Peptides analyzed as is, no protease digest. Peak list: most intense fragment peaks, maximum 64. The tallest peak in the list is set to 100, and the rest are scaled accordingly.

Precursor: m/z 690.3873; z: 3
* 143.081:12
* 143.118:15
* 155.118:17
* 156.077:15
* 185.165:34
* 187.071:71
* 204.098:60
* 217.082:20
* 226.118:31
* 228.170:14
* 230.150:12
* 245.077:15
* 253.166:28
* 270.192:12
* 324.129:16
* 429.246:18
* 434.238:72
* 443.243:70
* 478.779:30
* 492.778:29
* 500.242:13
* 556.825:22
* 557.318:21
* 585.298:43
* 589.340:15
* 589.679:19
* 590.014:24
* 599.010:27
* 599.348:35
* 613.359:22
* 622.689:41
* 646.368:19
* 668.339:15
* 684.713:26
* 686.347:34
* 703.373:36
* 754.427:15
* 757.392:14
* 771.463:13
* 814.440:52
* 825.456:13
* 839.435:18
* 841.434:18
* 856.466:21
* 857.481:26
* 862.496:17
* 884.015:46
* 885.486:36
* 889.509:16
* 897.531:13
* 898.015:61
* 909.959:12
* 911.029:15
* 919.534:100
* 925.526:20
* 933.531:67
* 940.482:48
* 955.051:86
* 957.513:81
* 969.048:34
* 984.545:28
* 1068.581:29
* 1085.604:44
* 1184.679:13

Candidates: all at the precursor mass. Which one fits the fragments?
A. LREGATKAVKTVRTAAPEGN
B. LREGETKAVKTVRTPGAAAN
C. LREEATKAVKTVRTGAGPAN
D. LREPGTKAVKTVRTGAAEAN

B.

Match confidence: almost certain
Ions assigned:
- y10, 957.513
- b8-H2O^2, 434.238
- y2-NH3, 187.071
- b8^2, 443.243
- b18^2, 933.531
- b17^2, 898.015
- y2, 204.098
- b7, 814.440
- y10-NH3, 940.482
- y11, 1085.604
- b5, 585.298
- b8, 885.486
- b19^2, 969.048
- b6, 686.347
- internal PGA, 226.118
- y11-NH3, 1068.581
- b9^2, 492.778
- b2-NH3, 253.166
- b9, 984.545
- a8, 857.481
- p-NH3^3, 684.713
- b10^2, 556.825
- y9, 856.466
- y9-NH3, 839.435
- b16^2, 862.496
- b17-NH3^2, 889.509
- b6-H2O, 668.339
- y8, 757.392
- internal VK, 228.170
- y6, 500.242
- y12, 1184.679
- b2, 270.192
- internal AA, 143.081
- internal TK, 230.150